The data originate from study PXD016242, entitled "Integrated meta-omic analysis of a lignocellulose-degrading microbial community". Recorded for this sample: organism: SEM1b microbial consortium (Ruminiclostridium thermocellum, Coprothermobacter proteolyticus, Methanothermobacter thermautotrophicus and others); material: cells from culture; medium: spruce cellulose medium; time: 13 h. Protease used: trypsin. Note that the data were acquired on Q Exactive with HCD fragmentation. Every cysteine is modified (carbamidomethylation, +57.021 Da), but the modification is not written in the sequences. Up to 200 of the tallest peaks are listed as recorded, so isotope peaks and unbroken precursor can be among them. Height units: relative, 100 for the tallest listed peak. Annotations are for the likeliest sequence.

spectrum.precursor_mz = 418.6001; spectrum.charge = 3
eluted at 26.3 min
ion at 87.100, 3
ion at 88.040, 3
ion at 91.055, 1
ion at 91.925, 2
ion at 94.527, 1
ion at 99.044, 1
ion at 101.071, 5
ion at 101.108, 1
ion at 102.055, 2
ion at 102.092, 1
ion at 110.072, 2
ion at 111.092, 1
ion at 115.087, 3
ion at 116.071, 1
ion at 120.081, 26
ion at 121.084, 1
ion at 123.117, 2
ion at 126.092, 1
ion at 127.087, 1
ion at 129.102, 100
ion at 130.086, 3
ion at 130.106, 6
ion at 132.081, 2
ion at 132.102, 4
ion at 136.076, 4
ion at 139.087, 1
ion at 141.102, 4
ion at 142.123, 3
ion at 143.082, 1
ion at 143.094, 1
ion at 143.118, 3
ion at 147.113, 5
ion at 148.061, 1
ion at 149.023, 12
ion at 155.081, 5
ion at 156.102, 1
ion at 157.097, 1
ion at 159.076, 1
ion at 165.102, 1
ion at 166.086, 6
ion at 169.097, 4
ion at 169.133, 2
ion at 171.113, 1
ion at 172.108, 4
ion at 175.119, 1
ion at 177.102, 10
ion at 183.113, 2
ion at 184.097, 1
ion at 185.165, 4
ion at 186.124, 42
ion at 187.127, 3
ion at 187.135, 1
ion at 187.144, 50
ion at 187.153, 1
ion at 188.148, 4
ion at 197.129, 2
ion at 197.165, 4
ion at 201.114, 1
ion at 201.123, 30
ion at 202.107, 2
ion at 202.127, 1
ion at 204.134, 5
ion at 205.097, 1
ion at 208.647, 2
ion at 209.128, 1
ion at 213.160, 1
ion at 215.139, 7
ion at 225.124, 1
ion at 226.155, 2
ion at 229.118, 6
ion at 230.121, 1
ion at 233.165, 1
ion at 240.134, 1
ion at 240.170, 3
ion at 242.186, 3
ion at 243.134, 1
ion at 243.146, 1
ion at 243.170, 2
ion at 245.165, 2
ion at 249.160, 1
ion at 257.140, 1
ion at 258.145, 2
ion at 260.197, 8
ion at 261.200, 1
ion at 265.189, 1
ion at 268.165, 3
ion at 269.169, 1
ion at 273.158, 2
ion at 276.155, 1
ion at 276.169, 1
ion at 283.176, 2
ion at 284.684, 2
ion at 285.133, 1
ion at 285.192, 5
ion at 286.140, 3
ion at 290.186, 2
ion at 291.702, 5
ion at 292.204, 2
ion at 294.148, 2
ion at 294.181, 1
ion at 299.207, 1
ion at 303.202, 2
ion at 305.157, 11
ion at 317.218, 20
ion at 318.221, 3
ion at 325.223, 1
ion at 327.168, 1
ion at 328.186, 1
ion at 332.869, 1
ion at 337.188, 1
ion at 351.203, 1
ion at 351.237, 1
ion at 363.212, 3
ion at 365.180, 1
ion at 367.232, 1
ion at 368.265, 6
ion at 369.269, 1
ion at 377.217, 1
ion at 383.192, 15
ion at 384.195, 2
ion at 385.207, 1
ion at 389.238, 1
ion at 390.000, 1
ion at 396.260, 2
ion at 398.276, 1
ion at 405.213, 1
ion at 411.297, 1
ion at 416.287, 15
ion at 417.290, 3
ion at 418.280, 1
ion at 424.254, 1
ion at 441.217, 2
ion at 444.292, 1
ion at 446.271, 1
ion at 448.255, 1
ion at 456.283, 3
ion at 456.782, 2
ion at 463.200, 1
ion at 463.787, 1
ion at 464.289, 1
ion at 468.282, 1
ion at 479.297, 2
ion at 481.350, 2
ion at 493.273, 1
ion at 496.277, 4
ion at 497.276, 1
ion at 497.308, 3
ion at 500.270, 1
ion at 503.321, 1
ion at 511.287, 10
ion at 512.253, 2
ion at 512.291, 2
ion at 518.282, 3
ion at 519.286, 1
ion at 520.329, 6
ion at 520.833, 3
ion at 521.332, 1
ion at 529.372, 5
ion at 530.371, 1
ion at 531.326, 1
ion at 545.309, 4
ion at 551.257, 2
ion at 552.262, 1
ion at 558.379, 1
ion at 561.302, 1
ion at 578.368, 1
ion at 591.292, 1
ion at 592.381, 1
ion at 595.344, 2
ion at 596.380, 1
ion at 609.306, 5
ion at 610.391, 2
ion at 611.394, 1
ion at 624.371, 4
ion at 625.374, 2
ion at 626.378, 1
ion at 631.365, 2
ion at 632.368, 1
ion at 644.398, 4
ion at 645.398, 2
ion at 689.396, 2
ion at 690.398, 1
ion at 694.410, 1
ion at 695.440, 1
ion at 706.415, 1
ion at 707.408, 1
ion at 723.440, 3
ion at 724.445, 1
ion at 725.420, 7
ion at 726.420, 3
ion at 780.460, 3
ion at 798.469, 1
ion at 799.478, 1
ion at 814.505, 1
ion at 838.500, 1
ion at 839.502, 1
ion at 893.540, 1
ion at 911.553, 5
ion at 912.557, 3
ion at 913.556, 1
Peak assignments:
- 88.04: D immonium
- 101.11: K immonium
- 132.10: y1
- 187.14: a2
- 188.15: a2 13C
- 197.13: b2-H2O
- 208.65: y4(2+)
- 215.14: b2
- 242.19: y2-H2O
- 243.17: y2-NH3
- 249.16: b5(2+)
- 260.20: y2
- 261.20: y2 13C
- 265.19: y5(2+)
- 268.17: PGI internal
- 269.17: PGI internal 13C
- 283.18: KPG internal
- 285.19: VGK internal
- 286.14: GID internal
- 299.21: y3-H2O
- 317.22: y3
- 318.22: y3 13C
- 325.22: b3-H2O
- 328.19: DLV internal
- 363.21: b7(2+)
- 383.19: PGID internal
- 384.20: PGID internal 13C
- 385.21: DLVG internal
- 396.26: LKPG internal
- 398.28: y4-H2O
- 416.29: y4
- 417.29: y4 13C
- 456.28: y9(2+)
- 456.78: y9(2+) 13C
- 479.30: b5-H2O
- 496.28: PGIDL internal
- 497.28: PGIDL internal 13C
- 497.31: b5
- 520.33: y10(2+)
- 520.83: y10(2+) 13C
- 521.33: y10(2+) 13C2
- 529.37: y5
- 530.37: y5 13C
- 592.38: b6-H2O
- 595.34: PGIDLV internal
- 610.39: b6
- 611.39: b6 13C
- 644.40: y6
- 645.40: y6 13C
- 707.41: b7-H2O
- 725.42: b7
- 726.42: b7 13C
- 814.51: y8
- 838.50: b8
- 839.50: b8 13C
- 893.54: y9-H2O
- 911.55: y9
- 912.56: y9 13C
- 913.56: y9 13C2
First choice: TLKPGIDLVGKL [0.99]
Formula: C58H104N14O16; Calculated monoisotopic mass: 1252.7755 Da; Error: +2.4 ppm; Share of listed intensity explained: 33%; Cleavages seen: 10 of 11; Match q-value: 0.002; Protein match: Alkyl hydroperoxide reductase C (SAMN05660923_01317, A0A1H2WQF1); Stretches of unproven order: T1-L2